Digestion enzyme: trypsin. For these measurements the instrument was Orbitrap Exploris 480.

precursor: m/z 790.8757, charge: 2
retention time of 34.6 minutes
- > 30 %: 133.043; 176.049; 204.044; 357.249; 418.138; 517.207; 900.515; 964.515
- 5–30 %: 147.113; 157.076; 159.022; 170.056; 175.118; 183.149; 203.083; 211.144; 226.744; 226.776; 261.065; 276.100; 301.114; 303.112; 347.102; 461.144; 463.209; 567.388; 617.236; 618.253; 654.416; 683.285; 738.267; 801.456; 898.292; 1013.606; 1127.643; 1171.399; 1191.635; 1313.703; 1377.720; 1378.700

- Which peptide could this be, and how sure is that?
  (+43.01)-C(+57.02)GENIYM(+15.99)SPIPLK
Certainty: 90%
Runners-up: -

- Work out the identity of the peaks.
  133.043 = C(cam) immonium, 147.113 = y1, 176.049 = a1, 183.149 = internal-PI-CO, 204.044 = b1, 211.144 = internal-PI, 261.065 = b2, 301.114 = internal-GEN, 357.249 = y3, 567.388 = y5, 617.236 = b5, 654.416 = y6, 801.456 = y7, 900.515 = y8-CH4SO, 964.515 = y8, 1013.606 = y9-CH4SO, 1127.643 = y10-CH4SO, 1191.635 = y10, 1313.703 = y12-CH4SO, 1377.720 = y12

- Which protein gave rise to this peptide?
  BATXCRISP1 (A0A1L8D673, Bothrops atrox), residues 92 to 104.

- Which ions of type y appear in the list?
  y1, y3, y5, y6, y7, y8, y10 and y12.

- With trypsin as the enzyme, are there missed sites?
  No, none.